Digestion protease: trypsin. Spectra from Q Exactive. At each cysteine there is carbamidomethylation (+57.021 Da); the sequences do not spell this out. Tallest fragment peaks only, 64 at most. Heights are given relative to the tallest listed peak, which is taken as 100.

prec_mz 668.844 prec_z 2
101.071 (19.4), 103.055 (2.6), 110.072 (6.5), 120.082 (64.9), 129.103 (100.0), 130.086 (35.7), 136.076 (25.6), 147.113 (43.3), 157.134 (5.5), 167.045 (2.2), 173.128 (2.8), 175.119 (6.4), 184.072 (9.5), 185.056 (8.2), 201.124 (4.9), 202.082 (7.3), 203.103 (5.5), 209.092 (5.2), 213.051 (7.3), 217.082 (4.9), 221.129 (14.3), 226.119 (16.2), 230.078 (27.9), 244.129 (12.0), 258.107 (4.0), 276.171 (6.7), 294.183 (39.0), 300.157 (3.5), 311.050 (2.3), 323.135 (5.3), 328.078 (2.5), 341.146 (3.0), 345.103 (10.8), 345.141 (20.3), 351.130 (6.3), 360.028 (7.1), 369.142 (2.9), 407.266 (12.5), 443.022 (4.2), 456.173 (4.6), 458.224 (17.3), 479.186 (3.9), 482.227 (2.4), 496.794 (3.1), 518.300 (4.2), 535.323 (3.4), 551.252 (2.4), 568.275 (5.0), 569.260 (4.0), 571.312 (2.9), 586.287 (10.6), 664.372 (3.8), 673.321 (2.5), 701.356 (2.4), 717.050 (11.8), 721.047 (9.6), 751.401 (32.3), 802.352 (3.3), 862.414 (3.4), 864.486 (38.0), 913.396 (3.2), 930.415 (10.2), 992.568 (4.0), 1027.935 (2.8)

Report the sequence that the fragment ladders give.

The precursor has m/z 668.844 and charge 2+, which gives a neutral mass of 1335.673 Da.

y series, read from the C-terminus, beginning at water plus a proton (19.018):
y1 147.113: +128.095 = K
y2 294.183: +147.070 = F
y3 407.266: +113.083 = L/I
y4 535.323: +128.057 = Q
y5 664.372: +129.049 = E
y6 751.401: +87.029 = S
y7 864.486: +113.085 = L/I
y8 992.568: +128.082 = K
From: last y ion; to: whole peptide (MH+); difference: 344.11 = an unassigned stretch

b ions in order from the N-terminus, measured from a proton (1.007):
b2 230.078: +229.071 = a mass that would fit D + N
b3 345.103: +115.025 = D
b5 586.287: +241.184 = a mass that would fit K + L/I
b6 673.321: +87.034 = S
b7 802.352: +129.031 = E
b8 930.415: +128.063 = Q
Gap from the last b ion to MH+ - H2O: 388.26 = an unassigned stretch

Partial sequence: [229.071 Da]DKLSEQLFK. Leu and Ile weigh the same, so both are written L.

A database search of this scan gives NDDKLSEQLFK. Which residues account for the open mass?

Gap 229.071 -> ND (229.070)
The peptide's calculated mass is 1335.667 Da.

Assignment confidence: 0.99
Assigned peaks: {"immonium Q": 101.071, "immonium F": 120.082, "y1-H2O": 129.103, "y1-NH3": 130.086, "y1": 147.113, "int(LS-CO)": 173.128, "int(LS)": 201.124, "a2": 202.082, "b2-NH3": 213.051, "int(SE)": 217.082, "b2": 230.078, "int(DK)": 244.129, "int(EQ)": 258.107, "y2-H2O": 276.171, "y2": 294.183, "b3-NH3": 328.078, "b3": 345.103, "int(SEQ)": 345.141, "y3": 407.266, "b4-NH3": 456.173, "int(LSEQ)": 458.224, "y8++": 496.794, "y4-NH3": 518.300, "y4": 535.323, "b5-H2O": 568.275, "b5-NH3": 569.260, "b5": 586.287, "y5": 664.372, "b6": 673.321, "y6": 751.401, "b7": 802.352, "y7": 864.486, "b8-NH3": 913.396, "b8": 930.415, "y8": 992.568}